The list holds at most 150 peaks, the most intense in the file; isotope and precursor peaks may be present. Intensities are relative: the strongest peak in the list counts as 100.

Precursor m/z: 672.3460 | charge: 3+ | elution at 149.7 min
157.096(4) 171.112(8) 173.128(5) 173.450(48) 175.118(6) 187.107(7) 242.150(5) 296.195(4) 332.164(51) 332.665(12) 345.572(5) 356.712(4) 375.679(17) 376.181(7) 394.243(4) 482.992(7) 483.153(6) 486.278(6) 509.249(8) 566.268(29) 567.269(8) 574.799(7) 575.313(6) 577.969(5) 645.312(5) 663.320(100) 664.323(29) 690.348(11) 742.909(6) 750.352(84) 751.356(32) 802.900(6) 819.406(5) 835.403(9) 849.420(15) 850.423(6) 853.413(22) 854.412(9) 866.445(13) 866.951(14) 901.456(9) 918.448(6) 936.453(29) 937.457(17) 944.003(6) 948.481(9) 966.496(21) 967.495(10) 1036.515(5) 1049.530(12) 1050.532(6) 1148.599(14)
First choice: LGASFVDYLLSVSPGGYNR (prob. 0.99)
Theoretical neutral mass: 2014.0160 Da
Precursor error: +0.1 ppm
Matched intensity: 78%
Bonds covered: 13 of 18
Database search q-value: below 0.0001
From protein: (S)-ureidoglycine aminohydrolase (ABID13_002489, A0ABV2FXU7)
Position in protein: 55-73
Order taken from the database: L1-G2, S4-V6, G16-N18
Explained peaks: 171.112 (b2+), 175.118 (y1+), 187.107 (int SV), 242.150 (b3+), 332.164 (y6++), 332.665 (y6++ isotope), 375.679 (y7++), 376.181 (y7++ isotope), 509.249 (y4+), 566.268 (y5+), 567.269 (y5+ isotope), 575.313 (b6+), 663.320 (y6+), 664.323 (y6+ isotope), 690.348 (b7+), 750.352 (y7+), 751.356 (y7+ isotope), 835.403 (b8-H2O+), 849.420 (y8+), 850.423 (y8+ isotope), 853.413 (b8+), 854.412 (b8+ isotope), 918.448 (y9-H2O+), 936.453 (y9+), 937.457 (y9+ isotope), 948.481 (b9-H2O+), 966.496 (b9+), 967.495 (b9+ isotope), 1049.530 (y10+), 1050.532 (y10+ isotope), 1148.599 (b11-H2O+)

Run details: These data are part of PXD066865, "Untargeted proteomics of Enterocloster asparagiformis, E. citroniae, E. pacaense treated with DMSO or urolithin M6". Peptides were produced with trypsin as the protease. Instrument for these spectra: Orbitrap Fusion.